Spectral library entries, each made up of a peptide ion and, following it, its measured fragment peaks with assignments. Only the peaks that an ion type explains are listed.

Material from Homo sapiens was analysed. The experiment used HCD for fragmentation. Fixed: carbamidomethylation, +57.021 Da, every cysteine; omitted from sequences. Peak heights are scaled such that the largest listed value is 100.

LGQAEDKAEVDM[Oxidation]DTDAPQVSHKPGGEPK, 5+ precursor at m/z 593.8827
101.071 34 imm Q
102.055 28 imm E
104.053 6 imm M
110.071 14 imm H
129.102 100 y1-H2O
130.086 23 y1-NH3
143.118 12 a2
147.113 47 y1
171.112 19 b2
226.153 10 y2-H2O
244.093 50 int. GGE
244.165 52 y2
292.655 8 y6^2+
299.170 17 b3
325.185 9 int. PQV
341.146 11 int. PGGE
378.097 7 int. DM[Oxidation]D
420.894 9 y12^3+
518.279 7 y10^2+
549.275 6 int. PQVSH
573.800 7 y11-NH3^2+
578.776 7 b11^2+
584.305 42 y6
630.838 50 y12^2+
712.393 9 y7
723.874 18 y14^2+
831.906 7 y16^2+
849.448 6 y8
932.430 10 y26^3+
936.488 13 y9
1035.558 7 y10
1041.508 12 b10
Conf.: confident, 99%

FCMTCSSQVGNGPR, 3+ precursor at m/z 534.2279
120.081 23 imm F
158.093 1 y1-NH3
175.120 10 y1
198.087 1 int. SQ-H2O
216.098 3 int. SQ
255.146 5 y2-NH3
272.173 5 y2
312.165 5 y3-NH3
329.194 17 y3
426.210 6 y4-NH3
443.238 22 y4
483.231 13 y5-NH3
500.260 100 y5
582.302 2 y6-NH3
599.328 47 y6
710.359 5 y7-NH3
727.386 5 y7
797.391 5 y8-NH3
814.416 3 y8
884.424 5 y9-NH3
901.458 7 y9
Conf.: confident, 99%